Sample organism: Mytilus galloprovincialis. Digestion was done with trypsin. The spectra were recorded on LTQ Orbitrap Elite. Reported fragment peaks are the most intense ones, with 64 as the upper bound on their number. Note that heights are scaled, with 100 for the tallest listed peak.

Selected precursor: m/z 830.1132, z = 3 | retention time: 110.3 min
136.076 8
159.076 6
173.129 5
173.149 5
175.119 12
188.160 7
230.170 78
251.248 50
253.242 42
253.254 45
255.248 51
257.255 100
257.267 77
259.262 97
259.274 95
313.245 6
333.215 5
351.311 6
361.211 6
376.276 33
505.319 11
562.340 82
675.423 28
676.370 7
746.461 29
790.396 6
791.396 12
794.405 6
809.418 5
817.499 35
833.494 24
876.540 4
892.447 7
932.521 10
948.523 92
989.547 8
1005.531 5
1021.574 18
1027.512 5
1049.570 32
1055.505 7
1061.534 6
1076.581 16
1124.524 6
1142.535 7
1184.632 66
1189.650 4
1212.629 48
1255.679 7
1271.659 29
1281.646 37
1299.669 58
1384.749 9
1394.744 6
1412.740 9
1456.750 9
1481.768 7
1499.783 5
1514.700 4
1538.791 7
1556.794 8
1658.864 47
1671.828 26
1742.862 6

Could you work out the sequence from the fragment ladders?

Precursor record: m/z 830.1132 | charge 3+ | neutral mass 2487.318 Da.

The y ions, taken from the C-terminus, build up from water plus a proton (19.018):
y1 376.276: +357.258 = K(+229.16)
y2 505.319: +129.043 = E
y3 562.340: +57.021 = G
y4 675.423: +113.083 = L/I
y5 746.461: +71.038 = A
y6 817.499: +71.038 = A
y7 932.521: +115.022 = perhaps D
y8 989.547: +57.026 = G
y9 1076.581: +87.034 = S
Remainder from the last y ion to MH+: 1411.74 = a stretch that the mass alone does not identify

Reading the b ions from the N-terminus, with a proton (1.007) as the start:
b1 361.211: +360.204 = M with the terminal +229.16
b3 833.494: +472.283 = possibly D + K(+229.16) (order not shown)
b4 948.523: +115.029 = D
b5 1049.570: +101.047 = T
b6 1212.629: +163.059 = Y
b7 1299.669: +87.040 = S
b8 1412.740: +113.071 = L/I
b9 1499.783: +87.043 = S
b10 1556.794: +57.011 = G
b11 1671.828: +115.034 = perhaps D
b12 1742.862: +71.034 = A

These steps get as far as [TMT6plex]-M[gap 472.283]DTYSLSG[gap 115.034]AALGEK[TMT6plex], leaving the gaps open. L is written for L/I.

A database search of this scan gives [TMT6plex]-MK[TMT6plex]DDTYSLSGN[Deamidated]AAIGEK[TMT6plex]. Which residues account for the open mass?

472.283: K[TMT6plex]D, 472.285 by calculation
115.034: N[Deamidated], 115.027 by calculation
Calculated mass 2487.314 Da; observed 2487.318 Da.

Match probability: 0.99
Peak identities: 948.523 -> b(4), 562.340 -> y(3), 230.170 -> cleaved tag, 1184.632 -> a(6), 1299.669 -> b(7), 1212.629 -> b(6), 1281.646 -> b(7)-H2O, 817.499 -> y(6), 376.276 -> y(1), 1049.570 -> b(5), 746.461 -> y(5), 675.423 -> y(4), 1671.828 -> b(11), 833.494 -> b(3), 1021.574 -> a(5), 1076.581 -> y(9), 505.319 -> y(2), 932.521 -> y(7), 1412.740 -> b(8), 1384.749 -> a(8), 1556.794 -> b(10), 989.547 -> y(8), 136.076 -> immonium Y, 1538.791 -> b(10)-H2O, 1481.768 -> b(9)-H2O, 1394.744 -> b(8)-H2O, 361.211 -> b(1), 1742.862 -> b(12), 333.215 -> a(1), 1499.783 -> b(9)